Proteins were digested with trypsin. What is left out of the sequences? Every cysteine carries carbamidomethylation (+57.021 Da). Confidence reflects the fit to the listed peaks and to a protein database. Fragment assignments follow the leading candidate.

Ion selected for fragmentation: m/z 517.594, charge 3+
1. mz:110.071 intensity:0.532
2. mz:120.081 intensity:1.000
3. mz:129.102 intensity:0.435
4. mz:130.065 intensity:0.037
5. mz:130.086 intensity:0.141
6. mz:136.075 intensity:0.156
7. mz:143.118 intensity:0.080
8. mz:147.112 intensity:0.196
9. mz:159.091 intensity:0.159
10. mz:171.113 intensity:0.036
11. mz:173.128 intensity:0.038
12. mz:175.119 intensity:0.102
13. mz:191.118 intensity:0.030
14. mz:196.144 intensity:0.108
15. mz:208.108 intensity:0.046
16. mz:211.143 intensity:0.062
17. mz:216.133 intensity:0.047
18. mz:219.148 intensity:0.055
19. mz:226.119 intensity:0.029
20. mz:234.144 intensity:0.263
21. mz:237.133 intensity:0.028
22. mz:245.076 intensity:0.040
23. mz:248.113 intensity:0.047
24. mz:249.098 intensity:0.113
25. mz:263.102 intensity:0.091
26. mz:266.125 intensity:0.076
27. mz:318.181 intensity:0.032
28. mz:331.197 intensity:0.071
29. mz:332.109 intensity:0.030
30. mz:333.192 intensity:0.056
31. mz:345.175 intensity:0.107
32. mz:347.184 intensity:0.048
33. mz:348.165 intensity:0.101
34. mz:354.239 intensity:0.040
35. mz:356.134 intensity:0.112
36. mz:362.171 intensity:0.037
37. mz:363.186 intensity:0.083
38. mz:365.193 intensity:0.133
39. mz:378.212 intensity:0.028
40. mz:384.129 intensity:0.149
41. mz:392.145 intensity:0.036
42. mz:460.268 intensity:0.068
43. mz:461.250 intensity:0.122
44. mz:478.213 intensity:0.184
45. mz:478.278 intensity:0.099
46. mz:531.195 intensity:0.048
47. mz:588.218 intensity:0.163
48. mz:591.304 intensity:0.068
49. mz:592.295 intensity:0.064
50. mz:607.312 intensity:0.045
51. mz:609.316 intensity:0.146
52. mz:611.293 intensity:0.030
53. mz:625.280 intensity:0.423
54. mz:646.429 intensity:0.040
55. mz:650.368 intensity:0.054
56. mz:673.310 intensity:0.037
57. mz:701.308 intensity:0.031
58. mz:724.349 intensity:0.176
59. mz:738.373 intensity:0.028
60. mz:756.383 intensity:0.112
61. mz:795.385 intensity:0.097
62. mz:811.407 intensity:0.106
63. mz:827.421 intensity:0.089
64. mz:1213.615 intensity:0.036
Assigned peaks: 147.112 is y1; 234.144 is y2; 363.186 is y3; 478.213 is y4; 625.280 is y5; 724.349 is y6; 795.385 is y7; 266.125 is b2; 365.193 is b3; 478.278 is b4; 609.316 is b5; 756.383 is b6; 827.421 is b7; 129.102 is y1-H2O; 130.086 is y1-NH3; 216.133 is y2-H2O; 345.175 is y3-H2O; 248.113 is b2-H2O; 249.098 is b2-NH3; 347.184 is b3-H2O; 348.165 is b3-NH3; 460.268 is b4-H2O; 461.250 is b4-NH3; 591.304 is b5-H2O; 592.295 is b5-NH3; 738.373 is b6-H2O; 143.118 is int(AV-CO); 171.113 is int(AV); 237.133 is int(HV); 245.076 is int(DE); 263.102 is int(FD); 318.181 is int(FAV); 332.109 is int(DES); 362.171 is int(VFD); 392.145 is int(FDE); 110.071 is Imm-H; 120.081 is Imm-F
Putative peptide: QHVLMFAVFDESK
How sure: very strong
Elemental formula: C71H107N17O20S; Calculated monoisotopic mass: 1549.7599 Da; Explained intensity: 74%; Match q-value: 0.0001; Neutral mass: 1549.760 Da; Residues the ladder does not order: Q1-H2